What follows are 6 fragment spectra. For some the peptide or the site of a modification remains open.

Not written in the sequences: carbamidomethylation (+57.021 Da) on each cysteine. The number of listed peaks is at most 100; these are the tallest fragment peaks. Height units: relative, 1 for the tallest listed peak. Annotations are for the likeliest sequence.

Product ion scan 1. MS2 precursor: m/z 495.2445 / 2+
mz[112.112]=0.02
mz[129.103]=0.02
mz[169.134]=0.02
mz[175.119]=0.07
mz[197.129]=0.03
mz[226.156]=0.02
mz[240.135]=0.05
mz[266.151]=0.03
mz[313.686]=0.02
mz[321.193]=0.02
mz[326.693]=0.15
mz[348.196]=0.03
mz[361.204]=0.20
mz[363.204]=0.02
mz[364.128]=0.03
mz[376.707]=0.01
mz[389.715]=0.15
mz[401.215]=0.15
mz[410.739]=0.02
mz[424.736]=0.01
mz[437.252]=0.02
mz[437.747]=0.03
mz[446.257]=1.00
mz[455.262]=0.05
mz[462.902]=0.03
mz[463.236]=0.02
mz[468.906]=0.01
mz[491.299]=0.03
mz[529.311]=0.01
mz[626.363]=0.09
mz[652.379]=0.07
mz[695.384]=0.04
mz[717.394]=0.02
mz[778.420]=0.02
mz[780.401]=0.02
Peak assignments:
175.119 y1 +R
266.151 b3 +APP
363.204 b4 +P
529.311 y5-98
626.363 y6-98
313.686 y6-98^2+
410.739 y8-98^2+
717.394 b8-98
446.257 precursor-98^2+
Interpretation: APPPTS(+79.97)ALR (weak); or APPPT(+79.97)SALR (weak)
Positional isomers that this scan does not fully resolve.

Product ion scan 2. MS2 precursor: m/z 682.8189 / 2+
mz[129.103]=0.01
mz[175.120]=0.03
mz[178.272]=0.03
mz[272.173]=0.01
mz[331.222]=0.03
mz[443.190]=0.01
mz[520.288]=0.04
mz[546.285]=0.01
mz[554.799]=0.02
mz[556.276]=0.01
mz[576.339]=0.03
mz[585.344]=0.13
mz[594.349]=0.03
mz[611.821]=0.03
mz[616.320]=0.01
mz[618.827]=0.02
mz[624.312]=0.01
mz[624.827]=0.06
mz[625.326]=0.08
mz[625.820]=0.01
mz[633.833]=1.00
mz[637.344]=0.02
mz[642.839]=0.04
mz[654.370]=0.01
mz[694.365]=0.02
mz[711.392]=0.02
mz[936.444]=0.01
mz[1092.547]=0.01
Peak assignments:
175.120 y1 +R
331.222 y2 +R
654.370 y5 +PPE
711.392 y6 +G
520.288 y10^2+
637.344 y5-17
694.365 y6-17
554.799 y11-98^2+
443.190 b6-98
556.276 b7-98
936.444 b11-98
1092.547 b12-98
633.833 precursor-98^2+
Interpretation: TGS(+79.97)SGALGPPERR (strong); or T(+79.97)GSSGALGPPERR (very weak); or TGSS(+79.97)GALGPPERR (very weak)
Positional isomers that this scan does not fully resolve.
Residues the ladder does not order: T1-S3, S4-L7, P9-E11

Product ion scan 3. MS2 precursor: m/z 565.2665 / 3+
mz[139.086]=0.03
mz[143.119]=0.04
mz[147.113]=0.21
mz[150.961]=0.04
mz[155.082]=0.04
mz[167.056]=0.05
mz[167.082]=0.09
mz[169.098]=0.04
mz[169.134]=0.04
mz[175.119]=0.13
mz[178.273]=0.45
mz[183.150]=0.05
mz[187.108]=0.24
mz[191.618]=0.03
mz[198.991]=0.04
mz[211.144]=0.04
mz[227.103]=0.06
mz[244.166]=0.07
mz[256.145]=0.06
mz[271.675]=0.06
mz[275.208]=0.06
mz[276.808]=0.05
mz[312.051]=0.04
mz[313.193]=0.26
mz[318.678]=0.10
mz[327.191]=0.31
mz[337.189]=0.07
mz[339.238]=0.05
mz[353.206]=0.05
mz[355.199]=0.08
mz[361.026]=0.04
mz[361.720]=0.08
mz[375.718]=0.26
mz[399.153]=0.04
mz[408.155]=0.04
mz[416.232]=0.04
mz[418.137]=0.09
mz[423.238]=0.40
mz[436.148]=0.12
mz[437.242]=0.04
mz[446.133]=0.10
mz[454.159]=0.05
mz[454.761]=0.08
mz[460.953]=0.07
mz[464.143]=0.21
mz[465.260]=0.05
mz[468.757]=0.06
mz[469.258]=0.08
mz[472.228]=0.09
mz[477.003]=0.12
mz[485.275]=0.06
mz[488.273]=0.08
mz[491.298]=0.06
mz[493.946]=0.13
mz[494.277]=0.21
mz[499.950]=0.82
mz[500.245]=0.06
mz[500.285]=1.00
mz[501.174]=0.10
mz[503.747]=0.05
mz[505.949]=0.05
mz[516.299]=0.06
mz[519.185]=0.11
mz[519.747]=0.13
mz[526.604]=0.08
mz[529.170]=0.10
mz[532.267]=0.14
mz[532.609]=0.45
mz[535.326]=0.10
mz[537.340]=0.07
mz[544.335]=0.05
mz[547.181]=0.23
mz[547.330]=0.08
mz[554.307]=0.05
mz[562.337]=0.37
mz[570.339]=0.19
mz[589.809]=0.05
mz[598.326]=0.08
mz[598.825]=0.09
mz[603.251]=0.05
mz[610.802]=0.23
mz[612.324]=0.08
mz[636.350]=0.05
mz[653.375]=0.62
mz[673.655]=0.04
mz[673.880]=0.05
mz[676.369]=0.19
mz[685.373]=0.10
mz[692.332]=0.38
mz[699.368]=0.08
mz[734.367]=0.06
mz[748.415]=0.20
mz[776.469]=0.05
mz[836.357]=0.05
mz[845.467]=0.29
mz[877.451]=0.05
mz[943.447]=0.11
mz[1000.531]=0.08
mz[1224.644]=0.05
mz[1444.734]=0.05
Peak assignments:
147.113 y1 +K
275.208 y2 +K
943.447 y7
472.228 y7^2+
570.339 b5
491.298 y4-98
562.337 y5-98
748.415 y6-98
845.467 y7-98
423.238 y7-98^2+
734.367 y12-98^2+
653.375 b6-98
327.191 b6-98^2+
375.718 b7-98^2+
468.757 b8-98^2+
532.609 precursor-98^3+
Interpretation: KREGVT(+79.97)PWAS(+79.97)FKK (very strong)
Residues the ladder does not order: K1-V5, P7-F11

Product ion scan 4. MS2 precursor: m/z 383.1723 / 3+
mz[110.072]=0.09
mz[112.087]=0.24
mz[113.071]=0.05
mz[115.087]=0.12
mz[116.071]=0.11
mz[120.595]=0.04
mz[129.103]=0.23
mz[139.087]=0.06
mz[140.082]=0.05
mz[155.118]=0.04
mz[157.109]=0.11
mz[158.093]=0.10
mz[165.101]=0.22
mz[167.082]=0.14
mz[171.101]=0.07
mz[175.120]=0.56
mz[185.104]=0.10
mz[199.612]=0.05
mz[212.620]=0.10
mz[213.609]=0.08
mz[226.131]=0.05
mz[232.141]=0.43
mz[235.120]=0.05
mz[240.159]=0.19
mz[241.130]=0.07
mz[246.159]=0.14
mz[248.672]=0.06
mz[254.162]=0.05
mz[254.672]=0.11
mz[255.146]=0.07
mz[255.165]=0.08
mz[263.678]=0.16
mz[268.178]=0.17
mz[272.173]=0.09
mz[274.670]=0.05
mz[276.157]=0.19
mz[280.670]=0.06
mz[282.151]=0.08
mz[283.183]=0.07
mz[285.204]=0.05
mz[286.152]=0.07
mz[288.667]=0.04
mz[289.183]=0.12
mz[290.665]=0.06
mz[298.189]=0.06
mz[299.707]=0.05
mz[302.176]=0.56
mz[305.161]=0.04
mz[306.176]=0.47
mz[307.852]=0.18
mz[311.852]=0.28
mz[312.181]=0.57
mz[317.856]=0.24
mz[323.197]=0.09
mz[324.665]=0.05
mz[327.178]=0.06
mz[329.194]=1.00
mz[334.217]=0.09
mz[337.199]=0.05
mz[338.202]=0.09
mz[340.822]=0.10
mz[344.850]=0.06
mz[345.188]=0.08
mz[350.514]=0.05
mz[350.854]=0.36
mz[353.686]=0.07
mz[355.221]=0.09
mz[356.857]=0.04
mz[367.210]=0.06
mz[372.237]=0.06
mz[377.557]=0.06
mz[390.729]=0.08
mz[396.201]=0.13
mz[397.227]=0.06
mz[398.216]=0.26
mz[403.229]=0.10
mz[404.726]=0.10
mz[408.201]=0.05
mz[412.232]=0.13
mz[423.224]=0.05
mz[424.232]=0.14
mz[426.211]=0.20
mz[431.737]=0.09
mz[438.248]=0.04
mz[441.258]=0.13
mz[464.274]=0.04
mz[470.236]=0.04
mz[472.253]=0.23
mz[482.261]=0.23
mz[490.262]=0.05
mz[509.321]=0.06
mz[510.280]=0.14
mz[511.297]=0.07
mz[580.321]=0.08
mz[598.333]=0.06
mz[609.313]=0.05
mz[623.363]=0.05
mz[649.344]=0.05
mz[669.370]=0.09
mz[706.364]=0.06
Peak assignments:
175.120 y1 +R
232.141 y2 +G
329.194 y3 +P
165.101 y3^2+
285.204 b2 +KR
372.237 b3 +S
157.109 y1-18
158.093 y1-17
398.216 y4-98
199.612 y4-98^2+
511.297 y5-98
268.178 b2-17
441.258 b4-98
350.514 precursor-98^3+
112.087 imm R-17
Interpretation: KRSS(+79.97)LS(+79.97)PGR (moderate); or KRS(+79.97)SLS(+79.97)PGR (very weak)
Positional isomers that this scan does not fully resolve.

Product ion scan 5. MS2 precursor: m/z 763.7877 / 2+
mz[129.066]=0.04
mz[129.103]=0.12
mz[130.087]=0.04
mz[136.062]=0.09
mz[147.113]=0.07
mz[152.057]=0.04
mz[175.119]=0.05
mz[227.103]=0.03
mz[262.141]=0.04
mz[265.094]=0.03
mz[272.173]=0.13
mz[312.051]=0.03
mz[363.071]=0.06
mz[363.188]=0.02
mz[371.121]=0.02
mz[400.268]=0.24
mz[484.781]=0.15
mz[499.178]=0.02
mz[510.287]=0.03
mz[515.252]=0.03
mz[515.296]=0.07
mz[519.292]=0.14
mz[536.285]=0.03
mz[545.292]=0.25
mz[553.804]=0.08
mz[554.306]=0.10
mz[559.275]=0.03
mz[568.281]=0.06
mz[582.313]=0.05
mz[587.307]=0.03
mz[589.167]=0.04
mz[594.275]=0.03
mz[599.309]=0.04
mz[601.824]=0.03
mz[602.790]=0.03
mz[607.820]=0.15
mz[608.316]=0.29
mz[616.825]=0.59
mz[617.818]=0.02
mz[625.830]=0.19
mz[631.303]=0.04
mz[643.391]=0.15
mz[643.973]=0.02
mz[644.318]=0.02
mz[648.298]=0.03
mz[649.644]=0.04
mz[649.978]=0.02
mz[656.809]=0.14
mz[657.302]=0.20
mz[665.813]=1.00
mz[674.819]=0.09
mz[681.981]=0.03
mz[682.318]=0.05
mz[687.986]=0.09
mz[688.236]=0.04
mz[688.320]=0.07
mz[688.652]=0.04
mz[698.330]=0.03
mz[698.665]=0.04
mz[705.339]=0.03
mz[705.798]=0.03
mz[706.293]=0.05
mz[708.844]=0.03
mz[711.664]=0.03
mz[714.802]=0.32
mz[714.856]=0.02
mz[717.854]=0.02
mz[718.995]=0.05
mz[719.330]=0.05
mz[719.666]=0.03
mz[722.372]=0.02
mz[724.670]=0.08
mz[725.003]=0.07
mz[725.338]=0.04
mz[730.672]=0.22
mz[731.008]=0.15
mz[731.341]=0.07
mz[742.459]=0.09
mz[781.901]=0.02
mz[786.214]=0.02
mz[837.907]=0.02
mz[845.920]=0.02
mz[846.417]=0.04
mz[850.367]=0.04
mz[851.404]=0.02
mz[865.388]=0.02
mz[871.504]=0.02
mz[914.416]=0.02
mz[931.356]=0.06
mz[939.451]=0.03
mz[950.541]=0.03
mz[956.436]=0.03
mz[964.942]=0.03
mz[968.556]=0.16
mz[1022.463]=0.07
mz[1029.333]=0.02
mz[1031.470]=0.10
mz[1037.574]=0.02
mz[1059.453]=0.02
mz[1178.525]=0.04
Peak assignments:
175.119 y1 +R
272.173 y2 +P
400.268 y3 +K
515.296 y4 +D
643.391 y5 +K
742.459 y6 +V
871.504 y7 +E
968.556 y8 +P
484.781 y8^2+
568.281 y9^2+ +S(+79.97)
950.541 y8-18
1037.574 y9-98
519.292 y9-98^2+
559.275 y9-18^2+
602.790 y10-98^2+
631.303 y11-98^2+
786.214 b7-98
1029.333 b9-98
714.802 precursor-98^2+
Interpretation: S(+79.97)GS(+79.97)S(+79.97)PEVKDKPR (very strong)
Residues the ladder does not order: S1-S3

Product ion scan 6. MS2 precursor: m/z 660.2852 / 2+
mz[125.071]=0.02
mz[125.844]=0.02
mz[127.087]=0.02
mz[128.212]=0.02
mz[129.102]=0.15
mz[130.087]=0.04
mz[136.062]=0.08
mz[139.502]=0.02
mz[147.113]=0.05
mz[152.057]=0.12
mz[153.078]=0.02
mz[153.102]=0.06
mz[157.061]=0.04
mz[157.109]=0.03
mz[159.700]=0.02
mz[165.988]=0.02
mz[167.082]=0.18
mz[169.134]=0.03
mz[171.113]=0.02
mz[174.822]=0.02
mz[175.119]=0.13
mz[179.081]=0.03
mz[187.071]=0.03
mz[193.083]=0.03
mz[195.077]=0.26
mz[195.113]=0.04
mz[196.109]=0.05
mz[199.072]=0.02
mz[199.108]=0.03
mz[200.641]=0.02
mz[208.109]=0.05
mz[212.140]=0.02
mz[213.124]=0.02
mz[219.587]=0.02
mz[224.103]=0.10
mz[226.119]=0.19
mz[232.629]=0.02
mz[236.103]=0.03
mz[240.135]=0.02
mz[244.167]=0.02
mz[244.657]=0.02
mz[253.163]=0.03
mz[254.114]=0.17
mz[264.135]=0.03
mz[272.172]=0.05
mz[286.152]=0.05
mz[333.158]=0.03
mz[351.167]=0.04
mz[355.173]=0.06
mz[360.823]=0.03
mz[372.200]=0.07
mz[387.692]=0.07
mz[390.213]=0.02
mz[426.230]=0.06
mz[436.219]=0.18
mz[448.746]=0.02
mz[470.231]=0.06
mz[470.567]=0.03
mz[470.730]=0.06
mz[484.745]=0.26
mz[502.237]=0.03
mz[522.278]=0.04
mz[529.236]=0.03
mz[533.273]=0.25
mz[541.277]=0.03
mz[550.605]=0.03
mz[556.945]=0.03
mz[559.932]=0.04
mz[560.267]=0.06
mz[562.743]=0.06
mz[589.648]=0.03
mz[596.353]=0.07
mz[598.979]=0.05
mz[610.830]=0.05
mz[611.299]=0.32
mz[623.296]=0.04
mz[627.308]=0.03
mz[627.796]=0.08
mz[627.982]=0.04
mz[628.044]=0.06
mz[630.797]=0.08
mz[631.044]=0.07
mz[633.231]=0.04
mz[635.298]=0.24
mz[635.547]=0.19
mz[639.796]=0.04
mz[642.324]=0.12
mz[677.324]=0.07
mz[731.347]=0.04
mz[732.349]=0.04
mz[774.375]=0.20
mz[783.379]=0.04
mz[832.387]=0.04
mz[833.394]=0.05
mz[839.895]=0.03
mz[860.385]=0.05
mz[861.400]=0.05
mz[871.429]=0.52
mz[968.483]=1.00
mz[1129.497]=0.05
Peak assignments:
175.119 y1 +R
436.219 y4 +SSS
677.324 y7 +PSG
774.375 y8 +P
387.692 y8^2+
871.429 y9 +P
968.483 y10 +P
484.745 y10^2+
533.273 y11^2+ +P
157.109 y1-18
157.061 b2-98
254.114 b3-98
351.167 b4-98
642.324 b7-98
611.299 precursor-98^2+
195.113 int PP
Interpretation: SS(+79.97)PPPPPSGSSSR (moderate); or S(+79.97)SPPPPPSGSSSR (very weak)
Positional isomers that this scan does not fully resolve.

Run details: The study covers Saccharomyces cerevisiae and Homo sapiens. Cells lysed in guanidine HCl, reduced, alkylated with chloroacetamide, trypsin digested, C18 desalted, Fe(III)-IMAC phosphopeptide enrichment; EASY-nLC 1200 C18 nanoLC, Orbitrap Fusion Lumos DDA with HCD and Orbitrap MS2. The mass spectrometer was Orbitrap Fusion Lumos.